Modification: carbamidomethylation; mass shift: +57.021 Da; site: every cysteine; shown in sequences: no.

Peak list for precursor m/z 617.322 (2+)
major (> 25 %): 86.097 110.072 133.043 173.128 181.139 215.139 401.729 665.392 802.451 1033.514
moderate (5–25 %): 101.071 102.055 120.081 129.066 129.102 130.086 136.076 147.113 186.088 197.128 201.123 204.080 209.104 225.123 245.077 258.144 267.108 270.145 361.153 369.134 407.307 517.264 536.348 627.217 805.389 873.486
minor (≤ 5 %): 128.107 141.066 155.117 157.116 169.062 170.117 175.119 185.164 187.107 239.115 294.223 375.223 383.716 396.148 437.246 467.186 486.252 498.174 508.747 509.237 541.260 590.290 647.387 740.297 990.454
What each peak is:
- y1, 181.139
- y2, 294.223
- y3, 407.307
- y4, 536.348
- y5, 665.392
- y6, 802.451
- y6++, 401.729
- y7, 873.486
- y7++, 437.246
- y8, 1033.514
- y8++, 517.264
- b2, 201.123
- b3, 361.153
- y5-H2O, 647.387
- y8-NH3++, 508.747
- a2, 173.128
- internal AH, 209.104
- internal HE-CO, 239.115
- internal HE, 267.108
- internal CAH, 369.134
- internal HEE, 396.148
- internal AHEE, 467.186
- internal CAHE, 498.174
- internal HEEL, 509.237
- Imm-L/I, 86.097
- Imm-E, 102.055
- Imm-H, 110.072
- Imm-C(cam), 133.043
Top hit: TVCAHEELLR[Label:13C(6)]
ID confidence: confident, 99%
Modifications: a heavy SILAC label on R10; Chemical formula: C45[13C]6H86N16O17S; Calculated monoisotopic mass: 1232.6279 Da; Bond coverage: 8 of 9; From protein: Microfibrillar-associated protein 2 (MFAP2, P55001); Location: 140-149

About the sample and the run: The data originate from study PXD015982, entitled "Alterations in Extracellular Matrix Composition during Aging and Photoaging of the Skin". The sample was sourced from Homo sapiens. The study examines how intrinsic aging and photoaging change the proteomic composition of the human dermal extracellular matrix. Skin from six donors in two groups (likely young and aged) was sampled at the hip, the inner arm (sun-protected) and the forearm (sun-exposed). Each sample was split into sequential cellular, soluble ECM and insoluble ECM fractions, which were analysed separately. Recorded for this sample: material: skin, inner arm (sun-protected); extract: cellular fraction (NaCl/CHAPS). The protein sample was treated with trypsin for digestion. Mass spectrometer: LTQ Orbitrap Velos.